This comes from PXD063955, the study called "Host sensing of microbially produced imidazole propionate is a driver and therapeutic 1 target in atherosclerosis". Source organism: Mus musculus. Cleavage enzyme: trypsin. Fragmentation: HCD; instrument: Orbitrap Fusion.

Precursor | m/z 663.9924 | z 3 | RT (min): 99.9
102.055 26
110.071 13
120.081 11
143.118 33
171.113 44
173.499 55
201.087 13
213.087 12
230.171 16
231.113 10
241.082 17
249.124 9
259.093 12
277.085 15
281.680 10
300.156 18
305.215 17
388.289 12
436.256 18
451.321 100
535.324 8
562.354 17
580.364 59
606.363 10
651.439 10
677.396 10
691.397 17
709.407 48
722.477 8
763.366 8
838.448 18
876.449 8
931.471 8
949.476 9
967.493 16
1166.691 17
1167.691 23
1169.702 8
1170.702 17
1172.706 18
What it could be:
1. VAEFTTNLM[+15.9949]EEEEK[+304.2071]	near certain, 99%
Matched intensity: 67%
Cleavages seen: 9 of 13
Protein match: Myosin-9 (Myh9, Q8VDD5)
Protein's organism: Mus musculus
Observed mass: 1988.955 Da
Residues the ladder does not order: V1-A2, F4-N7
Fragment assignments: [(102.06, "E immonium"), (120.08, "F immonium"), (143.12, "a2"), (171.11, "b2"), (201.09, "int(AE)"), (231.11, "int(FT-H2O)"), (241.08, "int(EE-H2O)"), (249.12, "int(FT)"), (259.09, "int(EE)"), (277.09, "int(M[+15.9949]E)"), (281.68, "y2-H2O²⁺"), (300.16, "b3"), (305.22, "cleaved tag"), (451.32, "y1"), (562.35, "y2-H2O"), (580.36, "y2"), (691.40, "y3-H2O"), (709.41, "y3"), (763.37, "b7"), (838.45, "y4"), (876.45, "b8"), (949.48, "y5-H2O"), (967.49, "y5")]